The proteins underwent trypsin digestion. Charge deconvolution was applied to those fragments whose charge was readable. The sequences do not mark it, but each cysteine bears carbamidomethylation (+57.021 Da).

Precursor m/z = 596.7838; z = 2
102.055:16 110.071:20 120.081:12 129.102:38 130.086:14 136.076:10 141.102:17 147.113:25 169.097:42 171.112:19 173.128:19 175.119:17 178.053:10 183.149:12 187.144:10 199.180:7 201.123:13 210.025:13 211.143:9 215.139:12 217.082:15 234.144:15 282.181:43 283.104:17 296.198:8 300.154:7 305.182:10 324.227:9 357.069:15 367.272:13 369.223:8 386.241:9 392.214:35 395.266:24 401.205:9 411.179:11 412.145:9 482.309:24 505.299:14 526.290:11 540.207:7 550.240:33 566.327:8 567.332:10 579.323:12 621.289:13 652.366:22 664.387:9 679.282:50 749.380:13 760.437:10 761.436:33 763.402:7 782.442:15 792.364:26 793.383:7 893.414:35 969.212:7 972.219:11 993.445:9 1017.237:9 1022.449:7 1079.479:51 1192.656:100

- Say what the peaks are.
  y1 +R	175.12
y5	550.24
y6 +E	679.28
y7 +L	792.36
y8 +T	893.41
y9 +E	1022.45
y10 +G	1079.48
b2 +IG	171.11
b3 +E	300.15
b4 +T	401.21
imm(E)	102.06

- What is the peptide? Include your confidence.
  IGETLESCGAR
Confidence: almost certain

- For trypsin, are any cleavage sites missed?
  No, none.